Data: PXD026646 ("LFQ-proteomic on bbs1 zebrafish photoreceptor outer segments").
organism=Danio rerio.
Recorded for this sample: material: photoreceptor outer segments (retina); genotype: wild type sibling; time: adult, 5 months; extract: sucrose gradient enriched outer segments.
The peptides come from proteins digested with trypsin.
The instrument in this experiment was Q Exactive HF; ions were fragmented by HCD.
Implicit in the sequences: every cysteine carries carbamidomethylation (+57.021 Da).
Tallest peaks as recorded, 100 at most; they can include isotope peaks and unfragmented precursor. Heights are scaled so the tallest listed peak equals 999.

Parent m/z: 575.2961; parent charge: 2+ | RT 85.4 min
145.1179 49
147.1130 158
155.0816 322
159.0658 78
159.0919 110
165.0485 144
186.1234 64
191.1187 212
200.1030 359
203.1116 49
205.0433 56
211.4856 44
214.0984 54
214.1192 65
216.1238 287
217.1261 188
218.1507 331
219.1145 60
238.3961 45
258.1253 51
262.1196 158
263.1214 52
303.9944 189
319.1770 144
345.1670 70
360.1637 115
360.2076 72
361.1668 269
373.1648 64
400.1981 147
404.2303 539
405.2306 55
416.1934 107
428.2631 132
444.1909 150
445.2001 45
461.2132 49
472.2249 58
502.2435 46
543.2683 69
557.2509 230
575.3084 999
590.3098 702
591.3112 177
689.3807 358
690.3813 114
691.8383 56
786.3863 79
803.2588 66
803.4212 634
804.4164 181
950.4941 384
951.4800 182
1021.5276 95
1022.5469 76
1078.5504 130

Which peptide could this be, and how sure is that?
1) AGAFNVWWAK, firm

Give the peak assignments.
147.1130,y1
159.0919,immonium W
186.1234,NV-CO internal
191.1187,AF-CO internal
200.1030,b3
214.1192,NV internal
218.1507,y2
219.1145,AF internal
258.1253,WA internal
262.1196,FN internal
263.1214,FN internal 13C
373.1648,WW internal
400.1981,NVW internal
404.2303,y3
405.2306,y3 13C
444.1909,b5-NH3
461.2132,b5
590.3098,y4
591.3112,y4 13C
689.3807,y5
690.3813,y5 13C
803.4212,y6
950.4941,y7
1021.5276,y8
1078.5504,y9